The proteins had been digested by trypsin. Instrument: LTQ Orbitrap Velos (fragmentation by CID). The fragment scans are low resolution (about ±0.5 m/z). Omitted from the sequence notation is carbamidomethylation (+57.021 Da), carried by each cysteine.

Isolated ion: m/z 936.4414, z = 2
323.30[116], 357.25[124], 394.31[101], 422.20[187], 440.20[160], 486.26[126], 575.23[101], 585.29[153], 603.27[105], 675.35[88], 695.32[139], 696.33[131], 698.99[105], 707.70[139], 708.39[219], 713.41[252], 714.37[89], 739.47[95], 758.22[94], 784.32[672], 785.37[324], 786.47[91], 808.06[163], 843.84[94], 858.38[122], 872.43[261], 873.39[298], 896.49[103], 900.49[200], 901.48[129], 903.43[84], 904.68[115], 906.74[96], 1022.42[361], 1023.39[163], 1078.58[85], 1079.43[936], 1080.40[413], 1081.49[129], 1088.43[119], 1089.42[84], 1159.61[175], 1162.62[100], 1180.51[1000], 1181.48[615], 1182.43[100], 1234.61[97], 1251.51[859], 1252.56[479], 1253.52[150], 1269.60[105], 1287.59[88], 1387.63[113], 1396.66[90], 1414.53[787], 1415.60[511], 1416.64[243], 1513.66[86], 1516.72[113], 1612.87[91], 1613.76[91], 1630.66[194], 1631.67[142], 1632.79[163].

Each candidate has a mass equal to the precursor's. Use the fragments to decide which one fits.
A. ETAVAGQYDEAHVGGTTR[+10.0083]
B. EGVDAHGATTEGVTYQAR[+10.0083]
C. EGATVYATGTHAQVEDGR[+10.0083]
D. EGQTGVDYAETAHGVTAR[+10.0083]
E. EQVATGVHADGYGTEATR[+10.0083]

Candidate C.

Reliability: very strong
Peak identities: 357.25 -> y3; 486.26 -> y4; 585.29 -> y5; 713.41 -> y6; 784.32 -> y7; 1022.42 -> y9; 1079.43 -> y10; 1180.51 -> y11; 1251.51 -> y12; 1414.53 -> y13; 707.70 -> y13++; 1513.66 -> y14; 808.06 -> y15++; 1088.43 -> b11; 1159.61 -> b12; 1287.59 -> b13; 1630.66 -> b16; 695.32 -> y6-H2O; 903.43 -> y8-H2O; 440.20 -> b5-H2O; 603.27 -> b6-H2O; 1269.60 -> b13-H2O; 714.37 -> y6 isotope; 785.37 -> y7 isotope; 1023.39 -> y9 isotope; 1080.40 -> y10 isotope; 1089.42 -> b11 isotope; 1181.48 -> y11 isotope; 1252.56 -> y12 isotope; 1415.60 -> y13 isotope; 1631.67 -> b16 isotope